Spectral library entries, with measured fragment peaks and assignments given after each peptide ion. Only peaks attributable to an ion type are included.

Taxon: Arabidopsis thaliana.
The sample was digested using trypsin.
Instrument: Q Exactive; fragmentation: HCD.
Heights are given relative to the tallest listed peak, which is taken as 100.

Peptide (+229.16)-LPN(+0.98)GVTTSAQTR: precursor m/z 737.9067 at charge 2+
```text
158.09(3) = y1-NH3;
175.12(14) = y1;
230.17(85) = cleaved tag;
259.14(4) = y2-NH3;
276.17(2) = y2;
315.26(52) = a1;
343.25(78) = b1;
369.18(4) = internal PN(+0.98)GV;
555.33(49) = b3;
562.29(3) = y5;
566.78(16) = y11(2+);
612.36(3) = b4;
663.34(4) = y6;
728.90(6) = prec-H2O(2+);
764.39(9) = y7;
863.46(3) = y8;
902.47(4) = y9-H2O;
903.46(3) = y9-NH3;
920.48(100) = y9;
1000.55(2) = b8;
1017.49(4) = y10-H2O;
1035.51(30) = y10;
1071.58(4) = b9;
1114.55(9) = y11-H2O;
1115.54(10) = y11-NH3;
1132.56(96) = y11;
1199.65(3) = b10
```
Estimated probability: 99%

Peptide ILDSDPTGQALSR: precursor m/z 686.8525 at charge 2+
```text
175.12(14) = y1;
199.11(2) = internal PT;
199.18(33) = a2;
201.12(3) = internal LS;
227.18(13) = b2;
229.12(6) = internal LD;
262.15(4) = y2;
342.20(5) = b3;
415.23(3) = y8(2+);
431.18(3) = internal LDSD;
446.27(4) = y4;
614.33(2) = y6-NH3;
631.35(9) = y6;
677.84(4) = prec-H2O(2+);
678.35(5) = prec-NH3(2+);
732.41(7) = y7;
811.44(5) = y8-H2O;
812.43(6) = y8-NH3;
829.45(100) = y8;
944.48(9) = y9;
1031.52(13) = y10;
1129.52(2) = y11-NH3;
1146.54(31) = y11;
1259.62(4) = y12
```
Estimated probability: 90%

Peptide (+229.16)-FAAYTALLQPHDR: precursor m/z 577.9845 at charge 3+
```text
110.07(14) = imm H;
120.08(16) = imm F;
136.08(30) = imm Y;
175.12(32) = y1;
230.17(16) = cleaved tag;
235.12(10) = internal PH;
262.63(13) = y4(2+);
290.15(9) = y2;
317.65(8) = y5-H2O(2+);
318.15(9) = y5-NH3(2+);
350.15(4) = internal PHD;
377.24(5) = b1;
410.18(5) = y3-NH3;
427.20(11) = y3;
507.23(13) = y4-NH3;
519.31(54) = b3;
524.26(100) = y4;
634.31(11) = y5-H2O;
635.29(25) = y5-NH3;
652.32(30) = y5;
682.37(46) = b4;
748.37(6) = y6-NH3;
765.41(93) = y6;
783.42(46) = b5;
826.47(7) = a6;
836.45(20) = b6-H2O;
854.46(84) = b6;
878.48(22) = y7;
949.52(14) = y8;
967.54(34) = b7;
1050.56(7) = y9;
1080.62(5) = b8
```
Estimated probability: 99%

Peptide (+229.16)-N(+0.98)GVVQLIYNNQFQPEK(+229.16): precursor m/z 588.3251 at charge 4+
```text
120.08(9) = imm F;
136.08(9) = imm Y;
228.13(4) = internal VQ;
229.09(3) = internal NN;
230.17(7) = cleaved tag;
243.11(4) = internal NQ;
276.13(3) = internal QF;
278.11(5) = internal YN;
301.69(11) = y3(2+);
345.20(8) = b1;
356.71(3) = y4-H2O(2+);
357.15(4) = internal NNQ;
376.27(20) = y1;
390.18(2) = internal NQF;
392.16(3) = internal YNN;
402.22(4) = b2;
473.29(5) = a3;
487.31(3) = y2-H2O;
501.29(41) = b3;
505.32(11) = y2;
520.22(4) = internal YNNQ;
584.37(2) = y3-H2O;
600.36(30) = b4;
602.37(100) = y3;
700.42(3) = a5;
712.42(4) = y4-H2O;
713.41(13) = y4-NH3;
728.41(48) = b5;
813.50(3) = a6;
841.50(27) = b6;
877.50(8) = y5;
954.58(11) = b7;
1117.66(2) = b8
```
Estimated probability: 99%